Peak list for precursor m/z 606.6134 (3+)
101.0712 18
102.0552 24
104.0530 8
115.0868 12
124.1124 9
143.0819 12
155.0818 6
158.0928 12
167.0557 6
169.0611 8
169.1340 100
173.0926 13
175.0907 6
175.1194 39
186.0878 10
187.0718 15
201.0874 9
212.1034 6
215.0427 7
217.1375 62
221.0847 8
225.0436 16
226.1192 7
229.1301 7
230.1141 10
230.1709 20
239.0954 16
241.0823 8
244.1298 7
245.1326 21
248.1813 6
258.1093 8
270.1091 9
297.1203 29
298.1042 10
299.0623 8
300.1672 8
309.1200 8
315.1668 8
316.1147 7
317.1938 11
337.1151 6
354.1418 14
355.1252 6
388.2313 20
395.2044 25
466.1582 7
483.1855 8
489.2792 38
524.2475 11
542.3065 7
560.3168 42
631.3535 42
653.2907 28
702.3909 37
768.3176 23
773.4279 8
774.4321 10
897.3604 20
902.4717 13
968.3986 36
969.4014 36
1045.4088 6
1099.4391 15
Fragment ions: 175.12 -> y1 | 317.19 -> y3 | 388.23 -> y4 | 489.28 -> y5 | 560.32 -> y6 | 631.35 -> y7 | 702.39 -> y8 | 773.43 -> y9 | 902.47 -> y10 | 187.07 -> b2 | 1045.41 -> b10 | 158.09 -> y1-NH3 | 229.13 -> y2-NH3 | 300.17 -> y3-NH3 | 542.31 -> y6-H2O | 169.06 -> b2-H2O | 297.12 -> b3-H2O | 298.10 -> b3-NH3 | 354.14 -> b4-H2O | 355.13 -> b4-NH3 | 483.19 -> b5-H2O | 102.06 -> a1 | 226.12 -> internal-AAT-H2O | 244.13 -> internal-AAT | 315.17 -> internal-AAAT | 316.11 -> internal-EGE | 101.07 -> immonium Q
ID: EGQGEGETQEAAAATAAAR (prob. 0.99)
Elemental formula: C71H116N24O32
Error: -0.2 ppm
Protein's organism: Homo sapiens
Neutral mass: 1816.818 Da

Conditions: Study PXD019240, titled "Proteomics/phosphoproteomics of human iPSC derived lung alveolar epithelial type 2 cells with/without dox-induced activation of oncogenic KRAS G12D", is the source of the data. This sample is of Homo sapiens origin. The sample: strain: iPSC line with NKX2-1 GFP and SFTPC tdTomato reporters; material: iPSC-derived alveolar epithelial type 2 cells; genotype: doxycycline-inducible KRAS G12D in AAVS1; extract: whole proteome; tmt mix: doxycycline vs vehicle. The digestion used trypsin. These spectra were measured on Q Exactive HF-X. Fragment m/z values are singly charged equivalents where a charge could be assigned, and as recorded otherwise.